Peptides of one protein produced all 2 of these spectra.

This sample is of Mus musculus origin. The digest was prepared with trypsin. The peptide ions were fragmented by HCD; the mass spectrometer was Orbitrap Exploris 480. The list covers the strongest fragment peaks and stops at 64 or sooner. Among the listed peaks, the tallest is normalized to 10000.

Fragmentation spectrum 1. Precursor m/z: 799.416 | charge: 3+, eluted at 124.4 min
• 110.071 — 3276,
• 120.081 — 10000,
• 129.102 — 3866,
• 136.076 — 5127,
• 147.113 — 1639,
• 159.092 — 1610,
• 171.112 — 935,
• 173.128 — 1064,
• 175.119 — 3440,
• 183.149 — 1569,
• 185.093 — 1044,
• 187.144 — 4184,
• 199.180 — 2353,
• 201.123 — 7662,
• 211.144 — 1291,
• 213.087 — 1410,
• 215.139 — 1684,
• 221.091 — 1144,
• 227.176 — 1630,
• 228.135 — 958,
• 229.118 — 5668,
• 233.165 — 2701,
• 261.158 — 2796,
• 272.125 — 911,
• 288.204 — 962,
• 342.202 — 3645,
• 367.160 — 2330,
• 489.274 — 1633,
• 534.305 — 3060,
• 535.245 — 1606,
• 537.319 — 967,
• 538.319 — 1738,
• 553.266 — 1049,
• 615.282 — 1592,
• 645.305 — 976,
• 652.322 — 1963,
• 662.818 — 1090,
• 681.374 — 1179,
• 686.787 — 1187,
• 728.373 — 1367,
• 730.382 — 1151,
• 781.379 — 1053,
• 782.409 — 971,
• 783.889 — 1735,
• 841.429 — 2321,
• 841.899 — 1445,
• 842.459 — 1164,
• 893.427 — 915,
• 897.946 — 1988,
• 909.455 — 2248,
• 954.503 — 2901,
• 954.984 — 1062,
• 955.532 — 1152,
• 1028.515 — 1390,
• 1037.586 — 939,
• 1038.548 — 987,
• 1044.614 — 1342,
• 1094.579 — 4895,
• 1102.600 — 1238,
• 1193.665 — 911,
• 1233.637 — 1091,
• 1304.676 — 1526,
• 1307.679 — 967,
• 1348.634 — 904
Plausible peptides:
1) DIIFLLDGSDNVGKNNFPYVR - near certain
Peak labels:
120.081 → imm(F)
136.076 → imm(Y)
175.119 → y1
199.180 → int. II-28
201.123 → a2
227.176 → int. II
229.118 → b2
233.165 → int. IF-28
261.158 → int. IF
342.202 → b3
489.274 → b4
534.305 → y4
681.374 → y5
783.889 → y14(2+)
897.946 → y16(2+)
909.455 → y7
1094.579 → y9
1193.665 → y10
1307.679 → y11

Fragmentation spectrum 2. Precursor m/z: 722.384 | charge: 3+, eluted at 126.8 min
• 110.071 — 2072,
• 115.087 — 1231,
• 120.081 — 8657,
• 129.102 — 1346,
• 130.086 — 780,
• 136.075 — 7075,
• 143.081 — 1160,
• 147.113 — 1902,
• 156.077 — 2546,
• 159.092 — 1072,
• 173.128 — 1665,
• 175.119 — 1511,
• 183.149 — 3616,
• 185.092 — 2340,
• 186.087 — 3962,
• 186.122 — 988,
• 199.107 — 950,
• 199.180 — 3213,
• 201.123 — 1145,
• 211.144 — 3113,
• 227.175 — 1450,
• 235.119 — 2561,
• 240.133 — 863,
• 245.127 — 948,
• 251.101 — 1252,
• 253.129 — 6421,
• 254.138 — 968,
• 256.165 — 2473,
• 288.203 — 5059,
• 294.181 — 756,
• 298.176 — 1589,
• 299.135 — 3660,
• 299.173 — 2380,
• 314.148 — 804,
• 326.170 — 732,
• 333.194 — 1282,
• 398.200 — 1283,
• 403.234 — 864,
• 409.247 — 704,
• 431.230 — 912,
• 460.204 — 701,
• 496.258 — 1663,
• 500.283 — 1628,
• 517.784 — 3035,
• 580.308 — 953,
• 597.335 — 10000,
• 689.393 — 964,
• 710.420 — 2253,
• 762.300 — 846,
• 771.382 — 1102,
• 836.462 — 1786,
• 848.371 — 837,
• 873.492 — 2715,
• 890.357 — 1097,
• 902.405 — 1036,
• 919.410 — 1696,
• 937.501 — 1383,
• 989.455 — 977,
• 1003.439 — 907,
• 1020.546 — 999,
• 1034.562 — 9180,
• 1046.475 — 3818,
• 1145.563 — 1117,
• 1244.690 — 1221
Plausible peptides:
1) LLPSFVSSENAFYLPPDLR - near certain
Peak labels:
120.081 → imm(F)
136.075 → imm(Y)
175.119 → y1
199.180 → a2
227.175 → b2
288.203 → y2
298.176 → int. LPS
299.173 → y5(2+)
326.170 → int. PDL
403.234 → y3
431.230 → int. PSFV
500.283 → y4
580.308 → y5-17
597.335 → y5
710.420 → y6
873.492 → y7
1020.546 → y8

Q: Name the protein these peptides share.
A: Collagen alpha-3(VI) chain (Col6a3, E9PWQ3).